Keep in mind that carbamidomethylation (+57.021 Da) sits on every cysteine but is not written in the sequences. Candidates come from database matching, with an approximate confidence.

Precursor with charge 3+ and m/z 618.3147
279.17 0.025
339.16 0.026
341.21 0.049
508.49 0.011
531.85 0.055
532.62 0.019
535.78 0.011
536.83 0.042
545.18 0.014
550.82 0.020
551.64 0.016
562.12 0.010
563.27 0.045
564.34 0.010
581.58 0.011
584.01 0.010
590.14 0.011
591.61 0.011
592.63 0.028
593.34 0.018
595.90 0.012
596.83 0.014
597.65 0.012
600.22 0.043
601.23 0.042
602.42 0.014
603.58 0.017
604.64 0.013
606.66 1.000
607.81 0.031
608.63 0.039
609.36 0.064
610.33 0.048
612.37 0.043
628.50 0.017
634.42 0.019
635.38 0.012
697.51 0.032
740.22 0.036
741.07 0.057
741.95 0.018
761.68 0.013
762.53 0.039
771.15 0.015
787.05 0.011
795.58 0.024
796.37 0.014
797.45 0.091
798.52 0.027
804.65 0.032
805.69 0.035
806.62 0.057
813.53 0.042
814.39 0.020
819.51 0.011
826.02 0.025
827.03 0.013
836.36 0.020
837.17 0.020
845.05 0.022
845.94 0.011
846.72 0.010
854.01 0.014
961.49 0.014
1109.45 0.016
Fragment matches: -
Peptide call: not identified
Measured neutral mass: 1851.922 Da

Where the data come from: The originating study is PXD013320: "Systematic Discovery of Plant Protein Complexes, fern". Sample source (organism): Ceratopteris richardii. Sample conditions: run type: fraction series; material: frond extract; extract: native extract, size exclusion chromatography. The proteins underwent trypsin digestion. For these measurements the instrument was Orbitrap Fusion. The fragment scans are low resolution (about ±0.5 m/z).